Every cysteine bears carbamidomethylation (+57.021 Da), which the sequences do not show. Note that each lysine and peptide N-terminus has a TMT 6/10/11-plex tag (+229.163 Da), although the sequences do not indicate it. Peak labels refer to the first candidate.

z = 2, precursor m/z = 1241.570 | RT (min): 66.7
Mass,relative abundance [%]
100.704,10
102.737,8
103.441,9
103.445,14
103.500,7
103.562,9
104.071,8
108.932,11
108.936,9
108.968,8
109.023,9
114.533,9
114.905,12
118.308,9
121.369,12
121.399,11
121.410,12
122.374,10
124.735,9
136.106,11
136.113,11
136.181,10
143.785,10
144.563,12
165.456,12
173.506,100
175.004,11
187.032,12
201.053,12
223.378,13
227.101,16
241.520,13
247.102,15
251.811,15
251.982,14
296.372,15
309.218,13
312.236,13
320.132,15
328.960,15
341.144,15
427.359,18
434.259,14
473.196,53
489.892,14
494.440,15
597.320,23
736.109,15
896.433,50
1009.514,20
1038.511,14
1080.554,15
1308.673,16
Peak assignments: 247.10 = y2 +NN | 473.20 = y4 +PE | 434.26 = b2 +GF | 597.32 = b3 +Y | 896.43 = b6 +PSD | 1009.51 = b7 +I | 1080.55 = b8 +A | 1308.67 = b10 +VE | 341.14 = internal-PEN
Peptide: GFYPSDIAVEWESNGQPENN, 90%
Mods: only the fixed ones | Molecular formula: C107[13C]4H157N26[15N]O38 | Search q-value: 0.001 | Precursor neutral mass: 2481.125 Da | Specificity: one end was not made by the enzyme

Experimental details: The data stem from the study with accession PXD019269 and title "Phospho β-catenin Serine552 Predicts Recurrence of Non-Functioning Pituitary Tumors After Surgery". In terms of species, the sample is from Homo sapiens. Sample conditions: material: pituitary tumour tissue; clinical group: non-functioning pituitary tumour; extract: TiO2 phosphopeptide enrichment; tmt channels: non-invasive/non-recurrent (126), invasive (127, 129), recurrent (130); fraction: bRPLC fraction 4. Protease for the digest: trypsin. Tandem mass spectra were obtained on LTQ Orbitrap by means of HCD fragmentation.